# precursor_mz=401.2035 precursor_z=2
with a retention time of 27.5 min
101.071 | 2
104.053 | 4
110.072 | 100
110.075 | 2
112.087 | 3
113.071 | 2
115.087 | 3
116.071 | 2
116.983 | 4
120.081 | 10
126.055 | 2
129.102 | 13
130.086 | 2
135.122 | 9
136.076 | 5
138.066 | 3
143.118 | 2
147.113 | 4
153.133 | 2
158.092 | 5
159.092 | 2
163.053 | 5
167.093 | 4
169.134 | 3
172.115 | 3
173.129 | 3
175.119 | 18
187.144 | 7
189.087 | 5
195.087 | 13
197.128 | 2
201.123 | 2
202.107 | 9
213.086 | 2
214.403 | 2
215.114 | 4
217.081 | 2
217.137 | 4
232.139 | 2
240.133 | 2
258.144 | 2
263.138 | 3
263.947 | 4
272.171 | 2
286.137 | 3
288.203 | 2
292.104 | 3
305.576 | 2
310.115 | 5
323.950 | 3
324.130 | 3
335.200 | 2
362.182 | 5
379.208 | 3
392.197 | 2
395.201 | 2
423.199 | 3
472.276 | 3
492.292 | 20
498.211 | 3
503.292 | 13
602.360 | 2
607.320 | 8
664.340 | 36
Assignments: 175.119 is y1 +R; 232.139 is y2 +G; 379.208 is y3 +F; 492.292 is y4 +I; 607.320 is y5 +D; 664.340 is y6 +G; 195.087 is b2 +HG; 310.115 is b3 +D; 423.199 is b4 +I; 158.092 is y1-NH3; 215.114 is y2-NH3; 362.182 is y3-NH3; 292.104 is b3-H2O; 167.093 is a2; 395.201 is a4; 392.197 is prec-H2O++; 286.137 is GDI internal; 110.072 is imm H; 112.087 is imm R-NH3; 120.081 is imm F
Peptide matches: {"HGDIFGR": "99%"}
PTMs: none | Chemical formula: C35H52N12O10 | Precursor error: -0.6 ppm | Explained intensity: 61% | Cleavages seen: 6 of 6 | Protein's organism: Mus musculus | Order not fixed by the main ion series: none

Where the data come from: The sample under study is from Mus musculus. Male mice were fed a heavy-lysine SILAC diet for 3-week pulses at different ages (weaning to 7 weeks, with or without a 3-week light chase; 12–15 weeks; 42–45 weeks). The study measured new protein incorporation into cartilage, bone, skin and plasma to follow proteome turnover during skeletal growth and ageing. The digesting enzyme was trypsin. The fragments were produced by HCD.